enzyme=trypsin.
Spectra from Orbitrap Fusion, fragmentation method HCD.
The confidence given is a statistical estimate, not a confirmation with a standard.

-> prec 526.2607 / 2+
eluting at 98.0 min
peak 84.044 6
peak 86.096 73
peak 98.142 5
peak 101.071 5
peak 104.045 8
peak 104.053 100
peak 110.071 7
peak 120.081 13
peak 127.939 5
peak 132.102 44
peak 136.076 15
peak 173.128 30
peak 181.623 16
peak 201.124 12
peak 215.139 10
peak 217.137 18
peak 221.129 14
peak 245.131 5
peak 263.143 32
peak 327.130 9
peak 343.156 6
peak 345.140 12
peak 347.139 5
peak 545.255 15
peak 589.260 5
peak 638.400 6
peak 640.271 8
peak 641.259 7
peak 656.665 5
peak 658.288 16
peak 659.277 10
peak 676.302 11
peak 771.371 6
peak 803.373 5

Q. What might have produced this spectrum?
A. {"TVENTMLML": 0.99}

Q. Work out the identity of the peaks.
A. 132.10 is y1 | 263.14 is y2 | 201.12 is b2 | 545.26 is b5 | 676.30 is b6 | 245.13 is y2-H2O | 658.29 is b6-H2O | 659.28 is b6-NH3 | 771.37 is b7-H2O | 173.13 is a2 | 327.13 is int. ENT-H2O | 345.14 is int. ENT | 347.14 is int. NTM | 84.04 is imm(E-H2O) | 86.10 is imm(L/I) | 104.05 is imm(M)

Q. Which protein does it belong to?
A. Magnesium protoporphyrin IX methyltransferase, chloroplastic (CHLM, Q9SW18), residues 129 to 137.

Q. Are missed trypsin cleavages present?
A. It has none.